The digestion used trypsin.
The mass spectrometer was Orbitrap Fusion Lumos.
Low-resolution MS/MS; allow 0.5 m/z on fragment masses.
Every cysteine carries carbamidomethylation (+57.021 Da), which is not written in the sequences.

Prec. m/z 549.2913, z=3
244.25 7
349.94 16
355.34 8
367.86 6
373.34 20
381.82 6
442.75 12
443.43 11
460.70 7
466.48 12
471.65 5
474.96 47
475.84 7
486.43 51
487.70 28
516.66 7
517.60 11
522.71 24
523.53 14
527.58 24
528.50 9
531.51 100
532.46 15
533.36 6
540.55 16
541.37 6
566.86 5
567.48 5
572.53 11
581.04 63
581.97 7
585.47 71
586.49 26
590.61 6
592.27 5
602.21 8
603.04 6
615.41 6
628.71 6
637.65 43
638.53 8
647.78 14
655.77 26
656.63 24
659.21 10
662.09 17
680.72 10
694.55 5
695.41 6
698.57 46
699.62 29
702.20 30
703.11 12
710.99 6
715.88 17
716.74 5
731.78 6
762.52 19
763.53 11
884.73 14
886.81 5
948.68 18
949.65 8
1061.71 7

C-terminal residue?
Lysine [K].

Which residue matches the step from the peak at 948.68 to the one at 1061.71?
The step is 113.03; leucine or isoleucine (L/I) has residue mass 113.08 and matches it.

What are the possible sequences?
NKEQDFWLVIEPK 0.99

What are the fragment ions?
244.25 -> y2, 349.94 -> y6²⁺, 355.34 -> y3-H2O or b3-NH3, 373.34 -> y3, 381.82 -> b6²⁺, 442.75 -> y7²⁺, 474.96 -> b7²⁺, 486.43 -> y4, 516.66 -> y8²⁺, 531.51 -> b8²⁺, 567.48 -> y5-H2O, 581.04 -> b9²⁺, 585.47 -> y5, 586.49 -> y5 13C, 615.41 -> b5, 637.65 -> b10²⁺, 698.57 -> y6, 702.20 -> b11²⁺, 762.52 -> b6, 763.53 -> b6 13C, 884.73 -> y7, 948.68 -> b7, 949.65 -> b7 13C, 1061.71 -> b8

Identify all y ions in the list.
y2, y3, y4, y5, y6, y7 and y8.

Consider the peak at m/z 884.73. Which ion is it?
The ion at m/z 884.73 is y7, corresponding to the last 7 residues (WLVIEPK), charge 1+.

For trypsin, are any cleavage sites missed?
1 altogether: after K2.